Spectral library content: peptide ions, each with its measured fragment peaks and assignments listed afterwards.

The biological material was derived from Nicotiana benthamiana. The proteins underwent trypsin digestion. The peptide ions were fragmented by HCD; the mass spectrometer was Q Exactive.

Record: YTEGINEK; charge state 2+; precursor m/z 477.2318
m/z=175.119 intensity=16.3
m/z=183.113 intensity=7.8
m/z=187.108 intensity=23.4
m/z=192.102 intensity=100.0
m/z=202.086 intensity=10.7
m/z=203.103 intensity=10.4
m/z=213.087 intensity=7.6
m/z=216.098 intensity=8.3 ann=internal-NE-CO
m/z=230.081 intensity=9.9
m/z=235.144 intensity=26.7
m/z=237.123 intensity=85.6 ann=a_2
m/z=244.092 intensity=12.1 ann=internal-NE
m/z=247.107 intensity=27.6 ann=b_2-H2O
m/z=258.145 intensity=18.2 ann=y_2-H2O
m/z=265.117 intensity=24.0 ann=b_2
m/z=276.156 intensity=13.3 ann=y_2
m/z=285.157 intensity=8.2 ann=internal-GIN
m/z=333.188 intensity=8.9
m/z=355.162 intensity=7.8
m/z=356.172 intensity=7.7
m/z=373.173 intensity=14.3 ann=y_3-NH3
m/z=390.198 intensity=46.7 ann=y_3
m/z=420.174 intensity=11.2
m/z=448.197 intensity=29.5
m/z=467.240 intensity=10.0
m/z=467.736 intensity=11.5
m/z=503.282 intensity=9.9 ann=y_4
m/z=560.304 intensity=60.9 ann=y_5
m/z=660.355 intensity=8.0
m/z=671.336 intensity=28.8 ann=y_6-H2O
m/z=689.346 intensity=95.2 ann=y_6
m/z=691.223 intensity=9.6
m/z=701.396 intensity=12.6
m/z=737.355 intensity=9.5
m/z=752.348 intensity=8.1
m/z=772.387 intensity=8.7 ann=y_7-H2O
m/z=790.267 intensity=7.9
m/z=790.397 intensity=92.8 ann=y_7
m/z=800.380 intensity=10.6
m/z=823.380 intensity=16.0
Est. probability: 99%

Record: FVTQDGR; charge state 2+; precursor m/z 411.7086
m/z=155.081 intensity=21.4
m/z=173.092 intensity=56.6
m/z=175.119 intensity=36.1 ann=y_1
m/z=191.117 intensity=10.8
m/z=201.086 intensity=18.8
m/z=201.123 intensity=10.7
m/z=215.138 intensity=13.2
m/z=218.150 intensity=27.6
m/z=219.149 intensity=65.4 ann=a_2
m/z=223.155 intensity=19.6
m/z=232.141 intensity=34.1 ann=y_2
m/z=233.092 intensity=23.6
m/z=235.144 intensity=18.8
m/z=241.901 intensity=13.5
m/z=247.143 intensity=11.2 ann=b_2
m/z=251.103 intensity=25.6
m/z=251.150 intensity=18.2
m/z=259.093 intensity=10.0
m/z=279.097 intensity=27.0
m/z=310.176 intensity=22.6
m/z=318.886 intensity=13.1
m/z=333.186 intensity=11.9
m/z=335.887 intensity=27.4
m/z=365.218 intensity=20.9
m/z=430.204 intensity=10.5
m/z=447.231 intensity=48.1
m/z=449.213 intensity=12.4
m/z=475.228 intensity=11.3 ann=y_4
m/z=494.262 intensity=10.6
m/z=513.215 intensity=14.1
m/z=546.299 intensity=74.0
m/z=559.285 intensity=18.1
m/z=574.324 intensity=17.3
m/z=576.273 intensity=100.0 ann=y_5
m/z=586.366 intensity=20.5
m/z=605.285 intensity=18.3
m/z=623.303 intensity=45.6
m/z=661.327 intensity=67.3
m/z=675.343 intensity=15.0 ann=y_6
m/z=752.345 intensity=18.6
Est. probability: 98%

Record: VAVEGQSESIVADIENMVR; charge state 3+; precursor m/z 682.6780
m/z=171.112 intensity=32.6 ann=b_2
m/z=173.128 intensity=9.4 ann=internal-SI-CO
m/z=175.118 intensity=32.3 ann=y_1
m/z=185.164 intensity=9.9
m/z=199.180 intensity=10.0
m/z=201.122 intensity=31.2 ann=internal-SI
m/z=215.139 intensity=7.7
m/z=229.116 intensity=10.2 ann=internal-VE
m/z=286.138 intensity=23.5 ann=internal-VEG
m/z=296.196 intensity=27.6
m/z=314.207 intensity=9.4
m/z=359.027 intensity=10.9
m/z=359.237 intensity=11.5
m/z=412.733 intensity=21.7
m/z=429.087 intensity=9.6
m/z=461.261 intensity=18.2
m/z=519.270 intensity=21.6 ann=y_4
m/z=584.307 intensity=9.2 ann=b_6
m/z=586.329 intensity=21.5
m/z=592.312 intensity=7.6
m/z=600.382 intensity=15.7
m/z=629.378 intensity=8.9
m/z=632.336 intensity=29.4
m/z=645.379 intensity=23.1
m/z=648.312 intensity=43.0 ann=y_5
m/z=715.404 intensity=22.9
m/z=745.420 intensity=8.7
m/z=761.396 intensity=29.3 ann=y_6
m/z=782.425 intensity=8.5
m/z=824.460 intensity=100.0
m/z=863.486 intensity=7.8
m/z=865.426 intensity=10.7
m/z=869.397 intensity=26.2 ann=b_9-H2O
m/z=876.420 intensity=53.5 ann=y_7
m/z=887.406 intensity=15.2 ann=b_9
m/z=921.513 intensity=63.7
m/z=947.459 intensity=77.8 ann=y_8
m/z=964.471 intensity=8.3
m/z=982.487 intensity=12.5 ann=b_10-H2O
m/z=1046.529 intensity=34.6 ann=y_9
Est. probability: 99%

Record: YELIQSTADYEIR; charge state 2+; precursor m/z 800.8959
m/z=174.054 intensity=5.7
m/z=174.160 intensity=6.7
m/z=175.119 intensity=12.4 ann=y_1
m/z=185.164 intensity=10.8
m/z=199.180 intensity=11.4 ann=internal-LI-CO
m/z=213.159 intensity=6.2
m/z=218.044 intensity=5.0
m/z=227.175 intensity=6.6 ann=internal-LI
m/z=237.086 intensity=7.5
m/z=242.149 intensity=6.5 ann=internal-IQ
m/z=265.118 intensity=25.0 ann=a_2
m/z=266.117 intensity=5.6
m/z=278.112 intensity=7.6
m/z=279.097 intensity=10.5 ann=internal-DY
m/z=288.203 intensity=9.9 ann=y_2
m/z=293.113 intensity=100.0 ann=b_2
m/z=294.111 intensity=20.1
m/z=348.120 intensity=9.0
m/z=366.130 intensity=7.8
m/z=385.173 intensity=7.7
m/z=406.196 intensity=52.7 ann=b_3
m/z=419.158 intensity=6.9
m/z=491.288 intensity=6.4
m/z=580.308 intensity=17.5 ann=y_4
m/z=633.294 intensity=11.4
m/z=669.276 intensity=4.9
m/z=695.340 intensity=8.7 ann=y_5
m/z=729.382 intensity=14.7
m/z=732.365 intensity=6.1
m/z=740.335 intensity=6.0
m/z=758.335 intensity=6.0
m/z=766.375 intensity=10.8 ann=y_6
m/z=867.418 intensity=21.1 ann=y_7
m/z=954.451 intensity=60.4 ann=y_8
m/z=1064.504 intensity=11.9 ann=y_9-H2O
m/z=1065.492 intensity=25.7 ann=y_9-NH3
m/z=1082.511 intensity=76.3 ann=y_9
m/z=1164.505 intensity=4.6
m/z=1195.596 intensity=31.3 ann=y_10
m/z=1308.675 intensity=17.5 ann=y_11
Est. probability: 99%

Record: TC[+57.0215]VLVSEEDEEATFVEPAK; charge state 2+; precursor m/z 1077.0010
m/z=213.160 intensity=5.5 ann=internal-VL
m/z=260.106 intensity=8.1 ann=internal-C[+57.0215]V
m/z=262.085 intensity=49.1 ann=b_2
m/z=270.144 intensity=33.3
m/z=315.202 intensity=34.9 ann=y_3
m/z=361.153 intensity=82.9 ann=b_3
m/z=373.192 intensity=6.8 ann=internal-C[+57.0215]VL
m/z=426.235 intensity=12.5 ann=y_4-H2O
m/z=444.246 intensity=15.2 ann=y_4
m/z=446.246 intensity=7.4 ann=a_4
m/z=456.229 intensity=5.1 ann=b_4-H2O
m/z=474.237 intensity=55.2 ann=b_4
m/z=543.315 intensity=8.0 ann=y_5
m/z=545.307 intensity=5.3
m/z=555.298 intensity=8.1 ann=b_5-H2O
m/z=573.307 intensity=9.8 ann=b_5
m/z=690.383 intensity=11.0 ann=y_6
m/z=791.437 intensity=11.8 ann=y_7
m/z=862.465 intensity=6.4 ann=y_8
m/z=1120.552 intensity=10.4 ann=y_10
m/z=1138.457 intensity=6.1
m/z=1235.578 intensity=9.7 ann=y_11
m/z=1236.575 intensity=14.6 ann=y_11 isotope
m/z=1364.621 intensity=22.7 ann=y_12
m/z=1493.660 intensity=20.4 ann=y_13
m/z=1580.697 intensity=100.0 ann=y_14
m/z=1679.765 intensity=28.2 ann=y_15
m/z=1681.759 intensity=12.6
m/z=1792.858 intensity=17.0 ann=y_16
m/z=1793.833 intensity=14.3
m/z=1892.928 intensity=6.4
Est. probability: 99%